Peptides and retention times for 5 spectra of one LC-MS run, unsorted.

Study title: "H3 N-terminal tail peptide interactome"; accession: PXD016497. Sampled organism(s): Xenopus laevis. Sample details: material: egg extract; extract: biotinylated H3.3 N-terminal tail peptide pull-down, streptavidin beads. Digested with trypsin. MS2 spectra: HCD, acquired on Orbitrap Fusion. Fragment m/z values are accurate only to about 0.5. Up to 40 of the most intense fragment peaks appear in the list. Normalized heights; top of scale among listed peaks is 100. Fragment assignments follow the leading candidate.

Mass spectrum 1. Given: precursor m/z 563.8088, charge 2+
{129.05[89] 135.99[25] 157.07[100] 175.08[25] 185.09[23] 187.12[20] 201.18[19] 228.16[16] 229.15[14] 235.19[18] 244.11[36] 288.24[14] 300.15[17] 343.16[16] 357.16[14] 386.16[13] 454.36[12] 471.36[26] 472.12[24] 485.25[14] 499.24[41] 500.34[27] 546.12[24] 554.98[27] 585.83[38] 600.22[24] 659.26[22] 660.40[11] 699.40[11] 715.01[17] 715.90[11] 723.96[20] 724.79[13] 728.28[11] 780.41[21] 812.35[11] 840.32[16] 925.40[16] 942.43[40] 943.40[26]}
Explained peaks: 244.11 [y2 +KP] | 343.16 [y3 +V] | 600.22 [y5 +QE] | 728.28 [y6 +Q] | 942.43 [y8 +DV] | 185.09 [b2 +AI] | 300.15 [b3 +D] | 925.40 [y8-NH3] | 157.07 [a2] | 499.24 [a5] | 554.98 [p-H2O++] | 943.40 [y8 iso1]
Interpretation: AIDVQQEVKP (confident, 99%)
RT: 28.7 min

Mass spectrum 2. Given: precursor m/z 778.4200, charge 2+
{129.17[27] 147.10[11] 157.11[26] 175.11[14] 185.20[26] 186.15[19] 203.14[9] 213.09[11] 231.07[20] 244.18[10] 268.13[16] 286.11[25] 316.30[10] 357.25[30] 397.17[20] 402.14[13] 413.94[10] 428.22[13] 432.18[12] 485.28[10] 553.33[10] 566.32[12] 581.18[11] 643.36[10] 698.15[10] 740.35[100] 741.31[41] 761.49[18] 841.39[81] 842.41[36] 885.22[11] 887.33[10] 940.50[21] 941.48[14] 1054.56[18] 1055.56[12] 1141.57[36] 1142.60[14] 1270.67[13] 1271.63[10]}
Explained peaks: 147.10 [y1 +K] | 357.25 [y3 +PI] | 428.22 [y4 +A] | 643.36 [y7 +GGT] | 740.35 [y8 +P] | 841.39 [y9 +T] | 940.50 [y10 +V] | 1054.56 [y11 +N] | 1141.57 [y12 +S] | 1270.67 [y13 +E] | 185.20 [b2 +AL] | 286.11 [b3 +T] | 268.13 [b3-H2O] | 397.17 [b4-H2O] | 698.15 [b7-NH3] | 157.11 [a2] | 741.31 [y8 iso1] | 842.41 [y9 iso1] | 941.48 [y10 iso1] | 1055.56 [y11 iso1] | 1142.60 [y12 iso1] | 1271.63 [y13 iso1]
Interpretation: ALTESNVTPGGTAPIK (confident, 99%)
RT: 34.1 min

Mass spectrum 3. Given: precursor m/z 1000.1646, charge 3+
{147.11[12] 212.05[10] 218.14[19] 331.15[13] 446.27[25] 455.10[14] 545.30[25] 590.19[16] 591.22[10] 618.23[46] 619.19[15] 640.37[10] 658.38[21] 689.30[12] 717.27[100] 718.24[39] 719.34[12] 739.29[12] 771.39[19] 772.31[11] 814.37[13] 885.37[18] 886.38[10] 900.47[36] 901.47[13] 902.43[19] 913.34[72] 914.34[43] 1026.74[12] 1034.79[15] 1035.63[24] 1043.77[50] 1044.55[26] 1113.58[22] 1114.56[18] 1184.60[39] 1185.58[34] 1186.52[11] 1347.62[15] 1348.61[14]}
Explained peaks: 147.11 [y1 +K] | 218.14 [y2 +A] | 331.15 [y3 +I] | 446.27 [y4 +D] | 545.30 [y5 +V] | 658.38 [y6 +I] | 771.39 [y7 +L] | 900.47 [y8 +E] | 1113.58 [y10 +NV] | 1184.60 [y11 +A] | 1347.62 [y12 +Y] | 902.43 [y16++] | 1043.77 [y20++] | 455.10 [b4] | 618.23 [b5 +Y] | 717.27 [b6 +V] | 814.37 [b7 +P] | 913.34 [b8 +V] | 640.37 [y6-H2O] | 590.19 [a5] | 885.37 [a8] | 619.19 [b5 iso1] | 718.24 [b6 iso1] | 772.31 [y7 iso1] | 901.47 [y8 iso1] | 914.34 [b8 iso1] | 1185.58 [y11 iso1] | 1348.61 [y12 iso1]
Interpretation: MADHYVPVPGGANNNNYANVELIVDIAK (confident, 99%)
RT: 85.6 min

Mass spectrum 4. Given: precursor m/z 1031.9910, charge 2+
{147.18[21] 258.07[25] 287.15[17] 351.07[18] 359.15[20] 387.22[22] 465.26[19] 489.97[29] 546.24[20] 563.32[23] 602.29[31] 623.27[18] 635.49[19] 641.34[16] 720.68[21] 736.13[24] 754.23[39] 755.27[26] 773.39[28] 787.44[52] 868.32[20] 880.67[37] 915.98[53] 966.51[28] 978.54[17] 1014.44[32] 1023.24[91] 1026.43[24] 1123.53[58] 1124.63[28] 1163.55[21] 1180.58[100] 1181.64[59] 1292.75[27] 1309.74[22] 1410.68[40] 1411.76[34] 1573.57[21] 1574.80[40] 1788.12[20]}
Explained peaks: 147.18 [y1 +K] | 563.32 [y5] | 773.39 [y7 +PL] | 1026.43 [y9 +PR] | 1123.53 [y10 +P] | 1180.58 [y11 +G] | 1309.74 [y12 +E] | 1410.68 [y13 +T] | 1573.57 [y14 +Y] | 787.44 [y14++] | 880.67 [y16++ +GE] | 915.98 [y17++ +A] | 966.51 [y18++ +T] | 489.97 [b5] | 754.23 [b7 +YT] | 258.07 [y2-H2O] | 387.22 [y3-H2O] | 546.24 [y5-NH3] | 1163.55 [y11-NH3] | 736.13 [b7-H2O] | 1023.24 [p-H2O++] | 1124.63 [y10 iso1] | 1181.64 [y11 iso1] | 1411.76 [y13 iso1]
Interpretation: MTAGEYTEGPPRPLSAEEK (confident, 99%)
RT: 31.4 min

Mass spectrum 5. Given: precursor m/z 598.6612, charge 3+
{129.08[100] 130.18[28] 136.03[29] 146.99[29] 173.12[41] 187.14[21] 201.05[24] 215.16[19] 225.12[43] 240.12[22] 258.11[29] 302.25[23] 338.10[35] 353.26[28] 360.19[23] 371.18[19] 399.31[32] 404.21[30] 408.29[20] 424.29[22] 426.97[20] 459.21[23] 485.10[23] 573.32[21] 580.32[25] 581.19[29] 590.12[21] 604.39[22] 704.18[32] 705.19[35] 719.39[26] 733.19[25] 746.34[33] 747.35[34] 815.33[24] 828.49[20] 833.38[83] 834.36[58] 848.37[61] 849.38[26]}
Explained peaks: 146.99 [y1 +K] | 404.21 [y3 +KE] | 604.39 [y5 +TV] | 719.39 [y6 +D] | 360.19 [y6++] | 848.37 [y7 +E] | 746.34 [b6] | 833.38 [b7 +S] | 129.08 [y1-H2O] | 258.11 [y2-H2O] | 573.32 [y10-H2O++] | 408.29 [b7-H2O++] | 815.33 [b14-H2O++ or b7-H2O] | 136.03 [Y immonium] | 834.36 [b7 iso1] | 849.38 [y7 iso1]
Interpretation: IYRVVDSIEDTVKEK (confident, 99%)
RT: 39.5 min